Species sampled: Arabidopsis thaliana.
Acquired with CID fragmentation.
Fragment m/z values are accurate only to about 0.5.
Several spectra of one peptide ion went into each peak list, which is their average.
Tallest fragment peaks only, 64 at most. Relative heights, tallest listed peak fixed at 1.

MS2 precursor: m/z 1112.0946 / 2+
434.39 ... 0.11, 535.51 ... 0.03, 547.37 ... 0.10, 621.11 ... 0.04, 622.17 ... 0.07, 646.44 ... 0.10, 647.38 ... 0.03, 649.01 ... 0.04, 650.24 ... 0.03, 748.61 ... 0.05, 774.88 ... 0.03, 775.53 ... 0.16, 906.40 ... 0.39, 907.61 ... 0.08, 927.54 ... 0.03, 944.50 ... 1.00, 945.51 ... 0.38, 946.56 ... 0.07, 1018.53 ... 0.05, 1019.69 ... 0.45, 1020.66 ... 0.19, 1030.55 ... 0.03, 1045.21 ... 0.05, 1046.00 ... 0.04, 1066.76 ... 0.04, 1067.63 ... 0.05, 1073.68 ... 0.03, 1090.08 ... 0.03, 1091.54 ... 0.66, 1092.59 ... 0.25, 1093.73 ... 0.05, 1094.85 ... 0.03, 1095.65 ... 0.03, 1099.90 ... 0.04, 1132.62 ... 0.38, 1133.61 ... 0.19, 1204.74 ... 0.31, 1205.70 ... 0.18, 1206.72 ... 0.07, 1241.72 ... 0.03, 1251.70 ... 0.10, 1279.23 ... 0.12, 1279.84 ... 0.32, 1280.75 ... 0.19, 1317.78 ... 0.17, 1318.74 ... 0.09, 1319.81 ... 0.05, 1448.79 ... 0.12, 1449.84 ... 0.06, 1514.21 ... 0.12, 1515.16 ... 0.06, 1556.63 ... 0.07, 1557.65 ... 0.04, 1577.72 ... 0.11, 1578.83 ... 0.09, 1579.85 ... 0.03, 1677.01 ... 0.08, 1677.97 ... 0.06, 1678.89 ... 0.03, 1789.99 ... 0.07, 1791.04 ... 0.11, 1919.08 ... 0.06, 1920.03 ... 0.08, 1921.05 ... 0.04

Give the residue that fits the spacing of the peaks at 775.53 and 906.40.
The difference is 130.87, which corresponds to methionine (M), residue mass 131.04.

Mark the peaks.
434.39 = b1, 535.51 = y4, 547.37 = b2, 646.44 = b3, 647.38 = b3 13C, 748.61 = y6, 775.53 = b4, 906.40 = b5, 927.54 = y8-17, 944.50 = y8, 945.51 = y8 13C, 1019.69 = b6, 1020.66 = b6 13C, 1073.68 = y9-18, 1091.54 = y9, 1092.59 = y9 13C, 1132.62 = b7, 1133.61 = b7 13C, 1204.74 = y10, 1205.70 = y10 13C, 1251.70 = a8, 1279.84 = b8, 1280.75 = b8 13C, 1317.78 = y11, 1318.74 = y11 13C, 1448.79 = y12, 1449.84 = y12 13C, 1577.72 = y13, 1578.83 = y13 13C, 1677.01 = y14, 1677.97 = y14 13C, 1789.99 = y15

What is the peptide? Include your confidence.
[+304.2054]-EIVEMILFPVVNEAC[+57.0215]R (99%)

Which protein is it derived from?
Peroxisomal fatty acid beta-oxidation multifunctional protein AIM1 (AIM1, Q9ZPI6), residues 623 to 638.